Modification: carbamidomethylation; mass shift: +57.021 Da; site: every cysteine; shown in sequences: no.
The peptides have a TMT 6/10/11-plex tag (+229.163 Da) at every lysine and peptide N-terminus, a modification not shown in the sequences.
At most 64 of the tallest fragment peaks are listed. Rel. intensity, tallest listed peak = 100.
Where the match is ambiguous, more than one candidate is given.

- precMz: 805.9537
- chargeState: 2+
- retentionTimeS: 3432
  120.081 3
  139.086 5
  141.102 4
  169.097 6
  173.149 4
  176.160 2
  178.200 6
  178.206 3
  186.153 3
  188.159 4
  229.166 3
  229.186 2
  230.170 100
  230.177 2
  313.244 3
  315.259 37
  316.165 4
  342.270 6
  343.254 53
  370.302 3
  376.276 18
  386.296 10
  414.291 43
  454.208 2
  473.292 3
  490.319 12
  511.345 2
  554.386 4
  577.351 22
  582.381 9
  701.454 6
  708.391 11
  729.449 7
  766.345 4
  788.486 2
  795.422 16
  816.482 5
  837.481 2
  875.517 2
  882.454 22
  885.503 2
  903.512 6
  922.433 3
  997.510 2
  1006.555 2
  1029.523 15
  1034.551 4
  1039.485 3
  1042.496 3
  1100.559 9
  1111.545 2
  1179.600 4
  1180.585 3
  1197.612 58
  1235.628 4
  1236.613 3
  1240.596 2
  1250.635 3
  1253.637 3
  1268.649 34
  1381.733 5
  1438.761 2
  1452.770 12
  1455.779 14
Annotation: 376.28: y1; 490.32: y2; 577.35: y3; 708.39: y4; 795.42: y5; 882.45: y6; 1029.52: y7; 1100.56: y8; 1197.61: y9; 1268.65: y10; 343.25: b1; 414.29: b2; 511.35: b3; 582.38: b4; 729.45: b5; 816.48: b6; 903.51: b7; 1034.55: b8; 1235.63: b10; 473.29: y2-NH3; 1179.60: y9-H2O; 1180.59: y9-NH3; 1250.64: y10-H2O; 885.50: b7-H2O; 315.26: a1; 386.30: a2; 554.39: a4; 701.45: a5; 788.49: a6; 875.52: a7; 1006.56: a8; 141.10: internal-AP-CO; 169.10: internal-AP; 316.17: internal-PAF; 120.08: F immonium; 230.17: whole tag
First choice: IAPAFSSMSNK
Confidence in the match: 99%
Could also be: nothing close
Theoretical neutral mass: 1609.8904 Da | Cleavages seen: 10 of 10 | Source protein: Thioredoxin-like protein 1 (Txnl1, Q8CDN6) | Position in protein: 40-50 | Species: Mus musculus | Neutral mass: 1609.893 Da | Order taken from the database: none

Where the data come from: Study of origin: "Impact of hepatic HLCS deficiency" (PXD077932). The sample material stems from Mus musculus. Recorded for this sample: run type: fraction series; material: liver; genotype: Hlcs floxed; time: 24 h fasted; tmt mix: eGFP-injected control and iCre-injected Hlcs liver knockout; fraction: 12. Protease: trypsin. Setup: Orbitrap Fusion Lumos, HCD.